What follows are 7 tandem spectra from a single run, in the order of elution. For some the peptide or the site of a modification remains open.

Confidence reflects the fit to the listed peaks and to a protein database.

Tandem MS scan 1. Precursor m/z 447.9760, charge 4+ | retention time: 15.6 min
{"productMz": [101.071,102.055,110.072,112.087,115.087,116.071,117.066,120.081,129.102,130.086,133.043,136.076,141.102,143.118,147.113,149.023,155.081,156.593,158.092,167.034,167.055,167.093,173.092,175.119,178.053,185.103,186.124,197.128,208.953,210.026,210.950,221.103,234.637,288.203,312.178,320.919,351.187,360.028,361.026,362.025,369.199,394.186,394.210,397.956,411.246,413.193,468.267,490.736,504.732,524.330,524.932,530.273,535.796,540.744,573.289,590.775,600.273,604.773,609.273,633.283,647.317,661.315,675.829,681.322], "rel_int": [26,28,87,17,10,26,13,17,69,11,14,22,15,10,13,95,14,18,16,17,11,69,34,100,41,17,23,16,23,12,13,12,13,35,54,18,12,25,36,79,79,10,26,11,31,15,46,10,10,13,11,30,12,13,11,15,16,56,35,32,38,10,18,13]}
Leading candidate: AEHRDEREGQLVH[+57.0215]R
Chance of being right: 70%
Measured neutral mass: 1787.875 Da
Matched peaks:
- 175.119: y1
- 369.199: y2
- 185.103: y2^2+
- 468.267: y3
- 234.637: y3^2+
- 394.210: y9^3+
- 530.273: y12^3+
- 397.956: y12^4+
- 573.289: y13^3+
- 609.273: b5
- 540.744: b9^2+
- 604.773: b10^2+
- 661.315: b11^2+
- 158.092: y1-NH3
- 351.187: y2-H2O
- 173.092: a2
- 101.071: immonium Q
- 102.055: immonium E
- 110.072: immonium H
- 112.087: immonium R-NH3

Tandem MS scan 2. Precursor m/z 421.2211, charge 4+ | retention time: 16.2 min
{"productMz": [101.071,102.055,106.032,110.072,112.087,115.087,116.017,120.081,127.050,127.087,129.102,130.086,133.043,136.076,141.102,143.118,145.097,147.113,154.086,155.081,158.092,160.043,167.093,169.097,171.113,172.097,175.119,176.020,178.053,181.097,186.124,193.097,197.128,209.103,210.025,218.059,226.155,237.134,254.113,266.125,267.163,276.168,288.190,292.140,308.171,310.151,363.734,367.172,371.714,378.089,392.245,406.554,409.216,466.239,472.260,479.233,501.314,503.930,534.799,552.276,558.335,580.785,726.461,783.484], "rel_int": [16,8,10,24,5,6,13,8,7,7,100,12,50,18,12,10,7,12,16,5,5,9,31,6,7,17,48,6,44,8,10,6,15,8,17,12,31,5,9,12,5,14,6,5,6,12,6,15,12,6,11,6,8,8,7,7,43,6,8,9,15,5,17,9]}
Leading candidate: TAH[+57.0215]VIC[+57.0215]GC[+57.0215]PKPTKR
Chance of being right: 40%
Also possible: [+57.0215]-TAHVIC[+57.0215]GC[+57.0215]PKPTKR (confidence 20%)
The peaks do not settle the modification site.
Measured neutral mass: 1680.855 Da
Matched peaks (top candidate):
- 175.119: y1
- 501.314: y4
- 726.461: y6
- 363.734: y6^2+
- 472.260: y8^2+
- 552.276: y9^2+
- 503.930: y12^3+
- 367.172: b3
- 466.239: b4
- 158.092: y1-NH3
- 155.081: b2-H2O
- 145.097: a2
- 378.089: int C[+57.0215]GC[+57.0215]
- 110.072: immonium H
- 112.087: immonium R-NH3
- 133.043: immonium C(cam)

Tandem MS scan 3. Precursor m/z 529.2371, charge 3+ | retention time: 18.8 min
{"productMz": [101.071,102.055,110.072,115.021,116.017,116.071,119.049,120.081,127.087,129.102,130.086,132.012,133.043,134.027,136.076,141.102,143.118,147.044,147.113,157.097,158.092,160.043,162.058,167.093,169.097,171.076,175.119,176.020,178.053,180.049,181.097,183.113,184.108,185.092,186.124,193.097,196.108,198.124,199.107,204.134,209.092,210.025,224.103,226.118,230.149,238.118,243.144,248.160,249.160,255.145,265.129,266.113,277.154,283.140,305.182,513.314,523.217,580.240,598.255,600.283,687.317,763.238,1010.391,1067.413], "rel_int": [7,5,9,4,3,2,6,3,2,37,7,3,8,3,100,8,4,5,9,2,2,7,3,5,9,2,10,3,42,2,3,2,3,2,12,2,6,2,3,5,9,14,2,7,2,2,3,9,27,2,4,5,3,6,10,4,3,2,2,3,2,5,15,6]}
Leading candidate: YLNK[+57.0215]PTC[+57.0215]EC[+57.0215]DTK
Chance of being right: 45%
Also possible: YLNKPTC[+57.0215]E[+57.0215]C[+57.0215]DTK (confidence 10%); YLNKPTC[+57.0215]EC[+57.0215]D[+57.0215]TK (confidence 10%); [+57.0215]-YLNKPTC[+57.0215]EC[+57.0215]DTK (confidence 5%)
The peaks do not settle the modification site.
Measured neutral mass: 1584.689 Da
Matched peaks (top candidate):
- 147.113: y1
- 248.160: y2
- 523.217: y4
- 1010.391: y8
- 598.255: y9^2+
- 277.154: b2
- 129.102: y1-H2O
- 130.086: y1-NH3
- 230.149: y2-H2O
- 116.071: y2-NH3^2+
- 249.160: a2
- 763.238: int PTC[+57.0215]EC[+57.0215]D
- 102.055: immonium E
- 133.043: immonium C(cam)
- 136.076: immonium Y

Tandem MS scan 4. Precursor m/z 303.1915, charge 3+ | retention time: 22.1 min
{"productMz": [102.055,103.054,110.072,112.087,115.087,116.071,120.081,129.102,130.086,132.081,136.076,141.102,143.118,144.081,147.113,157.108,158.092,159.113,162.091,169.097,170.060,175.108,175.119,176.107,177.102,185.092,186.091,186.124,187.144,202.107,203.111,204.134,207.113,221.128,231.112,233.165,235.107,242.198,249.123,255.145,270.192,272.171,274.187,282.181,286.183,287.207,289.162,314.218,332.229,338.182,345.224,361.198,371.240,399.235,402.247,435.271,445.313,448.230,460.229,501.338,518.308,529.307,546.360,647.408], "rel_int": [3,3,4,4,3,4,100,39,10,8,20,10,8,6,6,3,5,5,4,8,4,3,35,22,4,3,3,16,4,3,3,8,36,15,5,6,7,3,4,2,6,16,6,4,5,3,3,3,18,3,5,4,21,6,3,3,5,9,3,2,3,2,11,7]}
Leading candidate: IFTTIK[+57.0215]K
Chance of being right: 75%
Measured neutral mass: 906.553 Da
Matched peaks:
- 147.113: y1
- 332.229: y2
- 445.313: y3
- 546.360: y4
- 647.408: y5
- 129.102: y1-H2O
- 130.086: y1-NH3
- 314.218: y2-H2O
- 233.165: a2
- 120.081: immonium F

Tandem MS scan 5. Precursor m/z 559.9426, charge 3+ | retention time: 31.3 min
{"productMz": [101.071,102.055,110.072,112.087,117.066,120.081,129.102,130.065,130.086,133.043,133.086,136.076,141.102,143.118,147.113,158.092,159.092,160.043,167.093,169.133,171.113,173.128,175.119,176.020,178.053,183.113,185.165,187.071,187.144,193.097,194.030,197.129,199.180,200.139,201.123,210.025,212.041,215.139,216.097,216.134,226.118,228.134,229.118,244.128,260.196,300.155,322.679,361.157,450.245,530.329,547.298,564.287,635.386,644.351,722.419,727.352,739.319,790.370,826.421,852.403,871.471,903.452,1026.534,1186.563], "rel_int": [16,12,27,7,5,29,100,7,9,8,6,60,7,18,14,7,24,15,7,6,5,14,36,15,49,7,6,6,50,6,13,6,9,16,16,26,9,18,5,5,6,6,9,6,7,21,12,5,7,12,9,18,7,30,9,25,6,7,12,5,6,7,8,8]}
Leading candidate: VPTH[+57.0215]C[+57.0215]SLVYNFQR
Chance of being right: 55%
Also possible: [+57.0215]-VPTHC[+57.0215]SLVYNFQR (confidence 15%)
The peaks do not settle the modification site.
Measured neutral mass: 1676.806 Da
Matched peaks (top candidate):
- 175.119: y1
- 450.245: y3
- 564.287: y4
- 727.352: y5
- 826.421: y6
- 1026.534: y8
- 1186.563: y9
- 197.129: b2
- 739.319: b6
- 852.403: b7
- 158.092: y1-NH3
- 361.157: b6-H2O^2+
- 169.133: a2
- 101.071: immonium Q
- 110.072: immonium H
- 112.087: immonium R-NH3
- 120.081: immonium F
- 133.043: immonium C(cam)
- 136.076: immonium Y

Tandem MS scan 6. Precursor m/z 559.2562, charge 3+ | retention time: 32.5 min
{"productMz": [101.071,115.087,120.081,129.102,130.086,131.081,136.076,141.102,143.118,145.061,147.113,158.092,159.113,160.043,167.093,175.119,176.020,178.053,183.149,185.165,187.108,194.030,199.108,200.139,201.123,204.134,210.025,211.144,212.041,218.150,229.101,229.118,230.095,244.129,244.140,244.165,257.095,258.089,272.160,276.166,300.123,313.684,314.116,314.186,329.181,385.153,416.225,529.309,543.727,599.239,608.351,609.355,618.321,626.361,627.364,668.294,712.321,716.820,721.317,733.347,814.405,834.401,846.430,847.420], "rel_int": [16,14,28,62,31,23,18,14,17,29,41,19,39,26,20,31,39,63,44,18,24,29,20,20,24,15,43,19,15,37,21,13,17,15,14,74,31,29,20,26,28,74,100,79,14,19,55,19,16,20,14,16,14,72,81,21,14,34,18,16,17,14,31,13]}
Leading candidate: SGVPC[+57.0215]FH[+57.0215]IVC[+57.0215]DEAK
Chance of being right: 75%
Measured neutral mass: 1674.747 Da
Matched peaks:
- 147.113: y1
- 218.150: y2
- 721.317: y6
- 834.401: y7
- 668.294: y10^2+
- 716.820: y11^2+
- 145.061: b2
- 244.129: b3
- 129.102: y1-H2O
- 130.086: y1-NH3
- 200.139: y2-H2O
- 201.123: y2-NH3
- 329.181: y3-H2O
- 120.081: immonium F

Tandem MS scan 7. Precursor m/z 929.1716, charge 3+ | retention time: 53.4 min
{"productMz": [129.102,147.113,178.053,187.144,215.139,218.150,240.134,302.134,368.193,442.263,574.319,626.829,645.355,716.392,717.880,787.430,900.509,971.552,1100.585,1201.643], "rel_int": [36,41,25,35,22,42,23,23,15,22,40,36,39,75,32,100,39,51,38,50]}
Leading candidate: QSEADKLTIVGAGVTITEALAAADQLAK via the M+1 peak
Chance of being right: 90%
Monoisotopic mass: 2783.4917 Da; Intensity explained: 88%; Bond coverage: 10 of 27; Measured neutral mass: 2784.493 Da (M+1 peak)
Matched peaks:
- 147.113: y1
- 218.150: y2
- 574.319: y5
- 645.355: y6
- 716.392: y7
- 787.430: y8
- 900.509: y9
- 971.552: y10
- 1100.585: y11
- 1201.643: y12
- 129.102: y1-H2O
- 442.263: y4-NH3
- 626.829: b13-H2O^2+
- 187.144: int LT-CO
- 215.139: int LT
- 302.134: int TEA

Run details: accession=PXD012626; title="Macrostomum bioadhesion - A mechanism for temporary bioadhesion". Derived from Macrostomum lignano. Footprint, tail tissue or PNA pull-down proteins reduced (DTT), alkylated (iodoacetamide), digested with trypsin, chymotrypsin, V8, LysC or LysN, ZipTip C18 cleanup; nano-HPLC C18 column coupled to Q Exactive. Proteins were cut into peptides with trypsin. MS2 spectra: HCD, acquired on Q Exactive.